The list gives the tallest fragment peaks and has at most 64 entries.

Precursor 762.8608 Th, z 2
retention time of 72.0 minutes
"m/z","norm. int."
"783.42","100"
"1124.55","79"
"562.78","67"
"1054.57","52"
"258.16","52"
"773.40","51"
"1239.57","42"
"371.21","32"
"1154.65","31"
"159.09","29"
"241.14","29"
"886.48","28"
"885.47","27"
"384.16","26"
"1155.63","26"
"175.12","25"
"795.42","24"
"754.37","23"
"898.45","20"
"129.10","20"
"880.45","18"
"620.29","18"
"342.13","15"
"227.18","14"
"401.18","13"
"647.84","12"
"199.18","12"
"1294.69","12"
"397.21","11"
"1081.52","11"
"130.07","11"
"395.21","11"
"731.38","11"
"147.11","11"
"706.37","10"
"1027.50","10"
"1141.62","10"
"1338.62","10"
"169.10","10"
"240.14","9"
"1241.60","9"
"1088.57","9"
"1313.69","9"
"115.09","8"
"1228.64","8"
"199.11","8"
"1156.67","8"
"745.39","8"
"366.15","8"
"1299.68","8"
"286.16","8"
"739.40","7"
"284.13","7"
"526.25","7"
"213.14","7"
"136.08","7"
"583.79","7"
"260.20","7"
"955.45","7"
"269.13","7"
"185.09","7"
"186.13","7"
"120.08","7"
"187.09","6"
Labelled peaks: 136.08 Imm-Y, 159.09 Imm-W, 175.12 y1, 258.16 a2, 286.16 b2, 342.13 int(DPE), 395.21 y3, 401.18 b3, 562.78 y9(2+), 620.29 y10(2+), 783.42 y6, 880.45 y7-18, 898.45 y7, 1027.50 y8, 1124.55 y9, 1239.57 y10, 1338.62 y11
Top hit: WVDPEDPYKGYR (99%)
PTMs: none
Molecular formula: C71H97N17O21
Monoisotopic mass: 1523.7045 Da
Mass error: +1.7 ppm
Matched intensity: 44%
Cleavages seen: 8 of 11
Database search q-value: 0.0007
Protein match: Acetyl-CoA carboxylase 1 (ACACA, Q13085)
Location: 1738-1749
Taxon: Homo sapiens
Precursor neutral mass: 1523.707 Da
Peptide ends: one end was not made by the enzyme

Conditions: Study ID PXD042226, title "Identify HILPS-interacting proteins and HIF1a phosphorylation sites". Sample source (organism): Homo sapiens. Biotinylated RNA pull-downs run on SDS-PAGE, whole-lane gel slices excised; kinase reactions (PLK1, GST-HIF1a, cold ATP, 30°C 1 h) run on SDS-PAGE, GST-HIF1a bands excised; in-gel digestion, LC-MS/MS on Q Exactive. The sample: material: RNA pull-down eluate; treatment: bait: biotinylated sense HILPS RNA. The sample was digested using trypsin. Mass spectrometer: Q Exactive. Fragmentation method: HCD.